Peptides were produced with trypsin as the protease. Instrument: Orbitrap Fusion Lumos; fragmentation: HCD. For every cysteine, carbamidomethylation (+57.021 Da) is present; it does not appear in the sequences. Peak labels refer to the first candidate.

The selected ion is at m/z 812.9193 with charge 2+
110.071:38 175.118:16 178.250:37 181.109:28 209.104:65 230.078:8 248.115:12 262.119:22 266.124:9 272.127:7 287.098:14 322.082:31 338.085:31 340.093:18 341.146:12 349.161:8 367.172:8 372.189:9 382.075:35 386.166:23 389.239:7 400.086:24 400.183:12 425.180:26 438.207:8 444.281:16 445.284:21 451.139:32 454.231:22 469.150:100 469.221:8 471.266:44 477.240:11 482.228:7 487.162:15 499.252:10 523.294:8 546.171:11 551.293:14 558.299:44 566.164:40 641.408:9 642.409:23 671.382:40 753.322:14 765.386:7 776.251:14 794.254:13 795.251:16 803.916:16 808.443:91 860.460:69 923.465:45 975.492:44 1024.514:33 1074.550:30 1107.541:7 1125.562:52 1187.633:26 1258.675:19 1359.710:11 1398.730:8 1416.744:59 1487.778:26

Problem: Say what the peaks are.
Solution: y1 = 175.118 | y5 = 477.240 | y9 = 860.460 | y10 = 975.492 | y11 = 1074.550 | y12 = 1187.633 | y13 = 1258.675 | y14 = 1359.710 | y15 = 1416.744 | y16 = 1487.778 | b2 = 209.104 | b3 = 266.124 | b4 = 367.172 | b5 = 438.207 | b6 = 551.293 | b8 = 765.386 | y6-H2O = 558.299 | y15-H2O = 1398.730 | b3-H2O = 248.115 | b4-H2O = 349.161 | a2 = 181.109 | a6 = 523.294 | precursor-H2O++ = 803.916 | internal VDGQ = 400.183 | Imm-H = 110.071

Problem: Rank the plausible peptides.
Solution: HAGTALVDGQVVTSGGR, 90%

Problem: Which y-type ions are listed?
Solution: y1, y5, y9, y10, y11, y12, y13, y14, y15 and y16.